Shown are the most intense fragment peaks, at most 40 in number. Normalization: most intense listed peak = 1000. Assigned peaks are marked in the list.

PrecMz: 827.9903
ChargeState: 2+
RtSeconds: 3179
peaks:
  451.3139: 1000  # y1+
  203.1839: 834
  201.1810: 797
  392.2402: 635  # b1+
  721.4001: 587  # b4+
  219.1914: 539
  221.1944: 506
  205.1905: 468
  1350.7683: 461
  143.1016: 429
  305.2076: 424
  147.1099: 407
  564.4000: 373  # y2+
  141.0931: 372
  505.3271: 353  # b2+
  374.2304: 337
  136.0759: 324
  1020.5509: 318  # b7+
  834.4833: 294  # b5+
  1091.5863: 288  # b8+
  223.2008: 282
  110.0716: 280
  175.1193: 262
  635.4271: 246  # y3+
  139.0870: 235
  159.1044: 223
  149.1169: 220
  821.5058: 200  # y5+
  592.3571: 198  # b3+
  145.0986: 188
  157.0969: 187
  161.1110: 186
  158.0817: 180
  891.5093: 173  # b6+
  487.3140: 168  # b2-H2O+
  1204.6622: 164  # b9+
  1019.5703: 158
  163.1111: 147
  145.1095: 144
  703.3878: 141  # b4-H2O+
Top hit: (itraq8)-SISEIGEALK(itraq8)
Reliability: 99%
Other contenders: none in contention
Theoretical neutral mass: 1653.9763 Da; Mass error: -6.2 ppm; Observed mass: 1653.966 Da; Residues the ladder does not order: none

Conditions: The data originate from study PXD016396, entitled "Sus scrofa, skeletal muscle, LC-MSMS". The sample material stems from Sus scrofa domesticus. Weaned piglets were fed a control diet (1.31% lysine), a lysine-deficient diet (0.83%), or a lysine-deficient diet followed by rescue with the control level, to test whether satellite cells and the mTORC1 pathway mediate lysine-driven muscle growth. Longissimus dorsi muscle from day 28 was analysed by 8-plex iTRAQ proteomics, with the three diet groups multiplexed in each run. Sample details: run type: fraction series; strain: Duroc x Landrace x Large White crossbred; material: longissimus dorsi skeletal muscle; multiplexed diets: control (1.31% lysine), lysine deficiency (0.83% lysine), lysine rescue, pooled reference; fraction: 12. Digest: trypsin. Spectra were recorded on Orbitrap Fusion using HCD fragmentation.